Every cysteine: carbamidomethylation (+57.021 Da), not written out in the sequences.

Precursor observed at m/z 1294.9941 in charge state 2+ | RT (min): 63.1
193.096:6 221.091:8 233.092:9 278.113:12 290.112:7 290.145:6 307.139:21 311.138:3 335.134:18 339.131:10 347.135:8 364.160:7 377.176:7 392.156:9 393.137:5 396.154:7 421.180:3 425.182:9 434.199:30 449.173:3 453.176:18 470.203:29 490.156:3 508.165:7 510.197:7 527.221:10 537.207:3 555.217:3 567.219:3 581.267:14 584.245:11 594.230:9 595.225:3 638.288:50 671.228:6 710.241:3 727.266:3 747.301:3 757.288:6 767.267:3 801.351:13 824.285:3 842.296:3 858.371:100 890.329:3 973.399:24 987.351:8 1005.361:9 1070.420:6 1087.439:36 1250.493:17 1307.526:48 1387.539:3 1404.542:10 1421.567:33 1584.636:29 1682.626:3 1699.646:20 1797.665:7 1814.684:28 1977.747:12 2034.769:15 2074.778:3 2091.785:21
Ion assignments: 290.145 -> y2 +DR, 377.176 -> y3 +S, 434.199 -> y4 +G, 581.267 -> y5 +F, 638.288 -> y6 +G, 801.351 -> y7 +Y, 858.371 -> y8 +G, 973.399 -> y9 +D, 1087.439 -> y10 +N, 1250.493 -> y11 +Y, 1307.526 -> y12 +G, 1421.567 -> y13 +N, 1584.636 -> y14 +Y, 1699.646 -> y15 +D, 1814.684 -> y16 +D, 1977.747 -> y17 +Y, 2034.769 -> y18 +G, 2091.785 -> y19 +G, 221.091 -> b2 +YG, 278.113 -> b3 +G, 335.134 -> b4 +G, 555.217 -> b6 +YG, 890.329 -> b9 +GYD, 1005.361 -> b10 +D, 1070.420 -> y10-17, 1404.542 -> y13-17, 1682.626 -> y15-17, 1797.665 -> y16-17, 2074.778 -> y19-17, 537.207 -> b6-18, 594.230 -> b7-18, 757.288 -> b8-18, 987.351 -> b10-18, 193.096 -> a2, 307.139 -> a4, 527.221 -> a6, 393.137 -> internal DYN, 425.182 -> internal GYGF, 449.173 -> internal NGYN, 508.165 -> internal DDYN
Top hit: YGGGYGGYDDYNGYNDGYGFGSDR
How sure: very strong, 99%
Monoisotopic mass: 2587.9789 Da | Error: -2.0 ppm | Matched intensity: 80% | Protein: Heterogeneous nuclear ribonucleoprotein H (HNRNPH1, P31943) | Position in protein: 236-259 | Order not shown by the fragments: Y1-G2, D23-R24

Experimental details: The biological source of the sample is Homo sapiens. The sample: clinical group: rheumatoid arthritis; material: CD4+ T cells; treatment: tocilizumab; time: 4 months; method: LC-MS/MS Q Exactive. Tandem mass spectra were obtained by HCD.